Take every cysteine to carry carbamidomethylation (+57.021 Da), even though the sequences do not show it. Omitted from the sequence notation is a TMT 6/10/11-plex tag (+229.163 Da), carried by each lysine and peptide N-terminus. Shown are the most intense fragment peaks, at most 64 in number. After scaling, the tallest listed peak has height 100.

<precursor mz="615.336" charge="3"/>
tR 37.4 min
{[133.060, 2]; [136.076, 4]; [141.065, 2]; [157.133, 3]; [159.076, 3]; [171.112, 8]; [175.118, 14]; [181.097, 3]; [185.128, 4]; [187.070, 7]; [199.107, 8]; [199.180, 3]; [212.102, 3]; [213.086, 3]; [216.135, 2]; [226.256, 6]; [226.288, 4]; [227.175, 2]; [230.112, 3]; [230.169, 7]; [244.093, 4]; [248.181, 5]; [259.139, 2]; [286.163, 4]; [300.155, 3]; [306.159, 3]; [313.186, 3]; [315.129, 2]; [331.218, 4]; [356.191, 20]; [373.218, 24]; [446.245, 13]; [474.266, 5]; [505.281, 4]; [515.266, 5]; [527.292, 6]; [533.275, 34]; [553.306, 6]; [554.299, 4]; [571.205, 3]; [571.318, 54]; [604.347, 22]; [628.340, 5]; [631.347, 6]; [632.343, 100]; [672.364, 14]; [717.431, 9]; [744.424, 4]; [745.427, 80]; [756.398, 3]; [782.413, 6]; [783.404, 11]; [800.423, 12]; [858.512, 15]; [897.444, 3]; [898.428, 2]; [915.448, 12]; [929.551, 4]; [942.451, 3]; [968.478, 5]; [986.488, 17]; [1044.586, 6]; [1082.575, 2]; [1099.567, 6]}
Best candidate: TDSVIIADQTPTPTR 99%
PTMs: only the fixed ones
Cleavages seen: 13 of 14
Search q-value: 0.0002
From protein: Cyclic AMP-dependent transcription factor ATF-7 (ATF7, P17544)
Neutral mass: 1842.986 Da
Residues whose order the peaks leave open: P13-T14
Annotated peaks:
ion	m/z
b4	632.343
b5	745.427
y5	571.318
b3	533.275
y3	373.218
a4	604.347
y3-NH3	356.191
y9	986.488
b6	858.512
y1	175.118
y6	672.364
b2	446.245
y7	800.423
y8	915.448
y7-NH3	783.404
a5	717.431
int TP-CO	171.112
int TP	199.107
tag ion	230.169
int AD	187.070
y5-H2O	553.306
b8	1044.586
y10	1099.567
y7-H2O	782.413
y4	474.266
b3-H2O	515.266
y9-H2O	968.478
int DQ	244.093
a3	505.281
y5(2+)	286.163
y5-NH3	554.299
b7	929.551
b1	331.218
int IA	185.128
int II-CO	199.180
y8-H2O	897.444
int QT-H2O	212.102
int TP-H2O	181.097
int AD-CO	159.076
int IAD	300.155
int IA-CO	157.133
int QT	230.112
y2-NH3	259.139
int II	227.175
int ADQ	315.129
y8-NH3	898.428

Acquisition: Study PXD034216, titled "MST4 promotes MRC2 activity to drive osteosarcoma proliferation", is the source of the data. Sample from Homo sapiens. Experimental condition: strain: SaOS-2; material: osteosarcoma cells; tmt mix: MST4 overexpression and empty vector control, three replicates each. Cleaved with trypsin. Spectra were acquired by HCD fragmentation; the instrument was Orbitrap Fusion.